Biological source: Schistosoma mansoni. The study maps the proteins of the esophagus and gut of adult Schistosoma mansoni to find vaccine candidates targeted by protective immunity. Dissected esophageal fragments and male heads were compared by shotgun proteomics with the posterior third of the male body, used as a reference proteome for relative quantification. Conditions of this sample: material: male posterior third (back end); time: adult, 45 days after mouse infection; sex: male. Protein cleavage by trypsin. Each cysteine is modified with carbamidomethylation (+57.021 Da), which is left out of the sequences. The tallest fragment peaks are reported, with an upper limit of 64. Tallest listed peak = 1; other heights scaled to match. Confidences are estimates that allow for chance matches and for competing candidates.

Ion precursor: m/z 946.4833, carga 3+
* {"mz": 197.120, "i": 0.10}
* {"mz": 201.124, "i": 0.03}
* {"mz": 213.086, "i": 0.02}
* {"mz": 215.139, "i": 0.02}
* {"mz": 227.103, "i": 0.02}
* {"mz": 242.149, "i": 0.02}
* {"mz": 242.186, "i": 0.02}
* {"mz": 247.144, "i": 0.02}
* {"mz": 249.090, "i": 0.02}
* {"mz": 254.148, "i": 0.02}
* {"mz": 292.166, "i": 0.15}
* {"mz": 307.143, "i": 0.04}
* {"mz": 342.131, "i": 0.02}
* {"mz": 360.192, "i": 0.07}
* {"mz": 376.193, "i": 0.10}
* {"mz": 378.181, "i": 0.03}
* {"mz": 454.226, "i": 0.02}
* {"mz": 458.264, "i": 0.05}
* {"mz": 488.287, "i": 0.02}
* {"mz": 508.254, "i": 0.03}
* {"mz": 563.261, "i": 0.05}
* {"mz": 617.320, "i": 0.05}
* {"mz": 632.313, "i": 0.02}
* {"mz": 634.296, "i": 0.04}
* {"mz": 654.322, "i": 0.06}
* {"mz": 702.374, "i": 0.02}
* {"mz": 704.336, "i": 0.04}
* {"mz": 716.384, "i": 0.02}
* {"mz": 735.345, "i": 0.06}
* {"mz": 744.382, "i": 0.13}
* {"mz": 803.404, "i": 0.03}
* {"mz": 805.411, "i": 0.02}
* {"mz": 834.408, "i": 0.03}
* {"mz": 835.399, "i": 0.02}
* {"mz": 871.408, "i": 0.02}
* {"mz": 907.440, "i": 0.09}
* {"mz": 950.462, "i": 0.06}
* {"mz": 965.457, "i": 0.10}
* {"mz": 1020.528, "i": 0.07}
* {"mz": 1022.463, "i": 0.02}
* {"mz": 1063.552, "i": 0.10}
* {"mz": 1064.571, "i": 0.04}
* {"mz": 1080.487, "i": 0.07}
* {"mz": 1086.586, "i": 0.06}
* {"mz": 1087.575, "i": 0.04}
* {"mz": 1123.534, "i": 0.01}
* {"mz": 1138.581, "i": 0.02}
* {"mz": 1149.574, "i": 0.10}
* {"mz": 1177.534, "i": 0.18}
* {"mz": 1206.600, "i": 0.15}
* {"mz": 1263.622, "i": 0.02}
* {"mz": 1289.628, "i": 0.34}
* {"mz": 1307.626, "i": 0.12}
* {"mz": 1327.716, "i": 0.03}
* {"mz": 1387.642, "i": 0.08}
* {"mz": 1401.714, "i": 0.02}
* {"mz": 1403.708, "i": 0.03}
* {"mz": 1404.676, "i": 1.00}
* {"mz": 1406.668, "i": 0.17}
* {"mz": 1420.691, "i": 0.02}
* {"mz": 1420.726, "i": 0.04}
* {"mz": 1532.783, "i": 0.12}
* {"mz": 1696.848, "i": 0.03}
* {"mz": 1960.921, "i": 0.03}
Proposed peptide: ALADHHVYLEGTLLKPNMVTAGQACK - 0.99
Mods: only the fixed ones
Intensity explained: 34%
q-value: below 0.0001
Organism: Schistosoma mansoni
Neutral mass: 2836.428 Da
Order taken from the database: A1-H5, H6-V7, L14-N17, G22-Q23, C25-K26
Fragment assignments:
* 307.143 = y2
* 378.181 = y3
* 454.226 = b8++
* 508.254 = b5
* 563.261 = y5
* 634.296 = y6
* 654.322 = b12++
* 716.384 = a7
* 735.345 = y7
* 744.382 = b7
* 834.408 = y8
* 907.440 = b8
* 965.457 = y9
* 1020.528 = b9
* 1149.574 = b10
* 1206.600 = b11
* 1289.628 = b12-H2O
* 1307.626 = b12
* 1420.726 = b13